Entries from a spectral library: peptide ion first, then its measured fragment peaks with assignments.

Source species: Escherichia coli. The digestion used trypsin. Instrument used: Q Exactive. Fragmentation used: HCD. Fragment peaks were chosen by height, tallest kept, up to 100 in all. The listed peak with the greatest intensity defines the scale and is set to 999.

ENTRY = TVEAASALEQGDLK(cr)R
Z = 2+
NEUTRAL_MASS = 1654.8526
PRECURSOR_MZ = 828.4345
* 173.129 <999> (a2)
* 1355.698 <850>
* 1184.629 <752> (y10)
* 201.123 <699> (b2)
* 913.475 <651> (y7)
* 1026.560 <648> (y8)
* 838.477 <617>
* 186.087 <513> (internal QG)
* 299.171 <491>
* 175.119 <435> (y1)
* 1097.595 <431> (y9)
* 784.432 <420> (y6)
* 656.374 <388> (y5)
* 1255.666 <381> (y11)
* 330.166 <352> (b3)
* 484.325 <347> (y3)
* 158.093 <339> (y1-17)
* 1129.600 <307>
* 152.107 <296>
* 909.515 <276>
* 1326.702 <257> (y12)
* 401.202 <240> (b4)
* 284.124 <217>
* 227.103 <204>
* 1455.744 <178> (y13)
* 240.134 <175>
* 199.108 <170>
* 678.352 <157>
* 282.144 <156>
* 419.192 <146>
* 541.260 <135> (b6-18)
* 490.229 <126>
* 454.229 <125> (b5-18)
* 201.088 <119> (internal EA)
* 371.240 <117> (y2)
* 281.161 <116>
* 612.298 <111> (b7-18)
* 447.186 <100>
* 1258.642 <98>
* 355.160 <96>
* 383.195 <92> (b4-18)
* 470.225 <90>
* 767.405 <90> (y6-17)
* 472.242 <88> (b5)
* 895.456 <87> (y7-18)
* 229.118 <86> (internal VE)
* 599.354 <86> (y4)
* 341.144 <84>
* 518.229 <82>
* 1072.585 <81>
* 141.066 <79>
* 272.125 <79> (internal EAA)
* 594.287 <76>
* 136.076 <76>
* 101.071 <74> (immonium Q)
* 226.119 <72>
* 371.192 <71> (internal LEQ)
* 412.181 <69>
* 1073.567 <67>
* 375.199 <65>
* 394.171 <63>
* 365.219 <60>
* 444.245 <60> (a5)
* 1259.627 <58>
* 523.249 <58>
* 1099.586 <57>
* 312.155 <56> (b3-18)
* 283.142 <56>
* 212.103 <56> (internal AAS-18)
* 1257.652 <55>
* 1167.603 <54> (y10-17)
* 254.113 <54> (internal EAA-18)
* 474.266 <54>
* 129.102 <52>
* 1457.740 <51>
* 300.152 <51>
* 173.092 <51> (internal EA-28)
* 323.135 <50>
* 426.234 <49>
* 337.150 <48>
* 343.198 <47> (internal ASAL)
* 427.223 <47>
* 254.150 <46>
* 323.172 <43>
* 325.188 <43>
* 1437.709 <43>
* 630.308 <42> (b7)
* 384.189 <41>
* 150.635 <39>
* 230.113 <38> (internal AAS)
* 341.182 <37>
* 766.427 <34> (y6-18)
* 301.149 <31> (internal AASA)
* 150.746 <29>
* 131.626 <29>
* 355.198 <28>
* 185.129 <28> (internal AL)
* 110.072 <27>
* 1338.662 <27>
* 457.206 <27>
ID confidence: confident, 99%

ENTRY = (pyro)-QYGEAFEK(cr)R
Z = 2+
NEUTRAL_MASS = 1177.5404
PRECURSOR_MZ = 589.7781
* 187.072 <999> (internal GE)
* 152.107 <790>
* 718.389 <740> (y5)
* 120.081 <740> (immonium F)
* 647.352 <647> (y4)
* 371.240 <458> (y2)
* 500.283 <423> (y3)
* 258.108 <319> (internal GEA)
* 175.119 <318> (y1)
* 275.103 <286> (b2)
* 170.045 <252>
* 102.055 <238> (immonium E)
* 110.072 <219>
* 136.076 <216> (immonium Y)
* 247.108 <190> (a2)
* 129.103 <129>
* 234.124 <122>
* 461.167 <120> (b4)
* 147.113 <115>
* 159.077 <106> (internal GE-28)
* 747.347 <100>
* 157.134 <99>
* 130.050 <93>
* 643.341 <90>
* 185.129 <87>
* 165.102 <87>
* 263.139 <85>
* 191.118 <81> (internal AF-28)
* 201.087 <81> (internal EA)
* 169.134 <80>
* 373.197 <76>
* 354.215 <75> (y2-17)
* 219.149 <75>
* 130.066 <74>
* 683.345 <73>
* 104.053 <72>
* 846.418 <70>
* 993.472 <70>
* 532.311 <69>
* 816.447 <69>
* 130.086 <69>
* 904.452 <68> (y7)
* 332.124 <68> (b3)
* 141.066 <62>
* 482.272 <61> (y3-18)
* 107.050 <61>
* 815.434 <59>
* 1113.613 <56>
* 308.161 <39>
* 217.098 <38>
* 304.130 <36> (a3)
* 212.103 <36>
* 901.515 <35>
* 782.411 <35>
* 929.483 <34>
* 241.081 <33>
* 197.128 <31>
* 332.196 <31>
* 700.383 <28> (y5-18)
* 1112.600 <28>
* 408.722 <27>
* 175.086 <27>
* 391.209 <27>
* 1000.515 <27>
* 256.144 <26>
* 248.161 <26>
* 486.196 <26>
* 817.437 <26>
* 358.208 <26>
* 317.217 <24>
* 186.088 <24>
* 185.166 <23>
* 158.092 <23> (y1-17)
* 483.261 <23> (y3-17)
* 433.172 <23> (a4)
* 706.402 <23>
* 902.507 <23>
* 219.114 <23> (internal AF)
* 276.133 <23>
* 625.335 <22>
* 701.355 <22>
* 173.128 <21>
* 101.072 <21> (immonium Q)
* 630.318 <21>
* 497.253 <20>
* 328.171 <20>
* 304.161 <20>
* 103.055 <19>
* 568.303 <19>
* 359.192 <19>
* 274.306 <19>
* 129.066 <18>
* 160.065 <18>
* 532.205 <18> (b5)
* 235.119 <18>
* 298.174 <17>
* 116.071 <17>
* 155.082 <17>
* 247.145 <17>
* 115.119 <17>
ID confidence: confident, 99%